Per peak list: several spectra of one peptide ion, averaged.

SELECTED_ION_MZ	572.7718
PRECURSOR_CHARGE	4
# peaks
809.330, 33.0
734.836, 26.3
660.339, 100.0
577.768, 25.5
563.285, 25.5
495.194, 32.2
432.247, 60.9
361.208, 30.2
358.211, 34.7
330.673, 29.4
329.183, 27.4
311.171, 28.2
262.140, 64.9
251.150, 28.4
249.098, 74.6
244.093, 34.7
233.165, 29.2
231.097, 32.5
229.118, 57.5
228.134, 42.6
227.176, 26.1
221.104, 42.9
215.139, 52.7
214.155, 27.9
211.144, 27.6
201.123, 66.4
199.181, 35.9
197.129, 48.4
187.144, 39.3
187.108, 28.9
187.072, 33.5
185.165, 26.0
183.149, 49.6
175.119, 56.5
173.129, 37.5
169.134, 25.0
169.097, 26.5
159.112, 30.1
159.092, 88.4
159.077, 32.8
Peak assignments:
m/z 159.092: imm W
m/z 187.144: a2
m/z 197.129: b2-H2O
m/z 215.139: b2
m/z 262.140: y2
m/z 330.673: y6 2+
m/z 361.208: y3
m/z 432.247: y4
m/z 495.194: internal HNQD
m/z 563.285: y5
m/z 577.768: y10 2+
m/z 660.339: y6
m/z 734.836: y12 2+
Likeliest peptide: ITESEFLWQHNQDPMAVDK
Estimated confidence: 90%
Alternatives: n/a
Mods: none | Explained intensity: 39% | Organism: Escherichia coli

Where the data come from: Material from Escherichia coli was analysed. Peptide fragmentation: HCD.